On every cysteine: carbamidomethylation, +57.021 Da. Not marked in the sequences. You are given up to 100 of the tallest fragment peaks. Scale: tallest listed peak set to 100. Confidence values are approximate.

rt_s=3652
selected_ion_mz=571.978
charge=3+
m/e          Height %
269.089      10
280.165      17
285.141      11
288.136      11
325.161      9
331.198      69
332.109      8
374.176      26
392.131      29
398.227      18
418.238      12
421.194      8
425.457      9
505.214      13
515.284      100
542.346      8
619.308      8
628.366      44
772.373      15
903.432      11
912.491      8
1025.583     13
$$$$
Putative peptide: ALLEMMIFHLPSPSK 90%
Explained intensity: 69%
Cleavages seen: 6 of 14
Observed mass: 1712.912 Da
Residues whose order the peaks leave open: A1-M6, F8-H9, P13-K15
Assigned peaks:
mz,ion
331.20,y3
374.18,int. LEM
392.13,int. EMM
418.24,y4
505.21,int. LEMM
515.28,y5
628.37,y6
912.49,y8
1025.58,y9

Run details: The specimen is from Hordeum vulgare. Sample details: strain: Morex. Digested with trypsin. The instrument was maXis.